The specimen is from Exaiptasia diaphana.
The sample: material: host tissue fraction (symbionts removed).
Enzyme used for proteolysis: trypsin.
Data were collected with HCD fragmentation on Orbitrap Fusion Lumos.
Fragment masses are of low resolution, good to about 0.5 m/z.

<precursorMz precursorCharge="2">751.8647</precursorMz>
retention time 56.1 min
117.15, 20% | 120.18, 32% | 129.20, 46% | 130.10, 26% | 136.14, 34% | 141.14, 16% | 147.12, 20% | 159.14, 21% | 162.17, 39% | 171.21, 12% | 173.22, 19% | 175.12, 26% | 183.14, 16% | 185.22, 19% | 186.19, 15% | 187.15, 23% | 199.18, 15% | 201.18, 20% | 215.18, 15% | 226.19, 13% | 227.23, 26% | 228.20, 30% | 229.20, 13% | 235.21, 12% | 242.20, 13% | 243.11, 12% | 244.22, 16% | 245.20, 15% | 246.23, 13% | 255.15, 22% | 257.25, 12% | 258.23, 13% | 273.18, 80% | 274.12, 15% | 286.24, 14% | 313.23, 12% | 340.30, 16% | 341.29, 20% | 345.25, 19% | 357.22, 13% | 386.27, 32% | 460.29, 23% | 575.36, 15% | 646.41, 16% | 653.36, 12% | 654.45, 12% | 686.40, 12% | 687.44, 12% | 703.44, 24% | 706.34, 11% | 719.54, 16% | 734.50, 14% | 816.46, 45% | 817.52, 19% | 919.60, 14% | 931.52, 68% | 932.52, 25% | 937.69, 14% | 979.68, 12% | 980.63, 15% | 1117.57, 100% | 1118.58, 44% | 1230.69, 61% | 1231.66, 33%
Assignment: (+57.02)-SQLWDLQDDVAR (confidence 70%)
Annotation:
m/z 175.12: y1
m/z 246.23: y2
m/z 345.25: y3
m/z 460.29: y4
m/z 575.36: y5
m/z 703.44: y6
m/z 816.46: y7
m/z 931.52: y8
m/z 1117.57: y9
m/z 1230.69: y10
m/z 273.18: b2
m/z 386.27: b3
m/z 228.20: y2-H2O
m/z 686.40: y6-NH3
m/z 255.15: b2-H2O
m/z 117.15: a1
m/z 159.14: Imm-W
m/z 817.52: y7+i
m/z 932.52: y8+i
m/z 1118.58: y9+i
m/z 1231.66: y10+i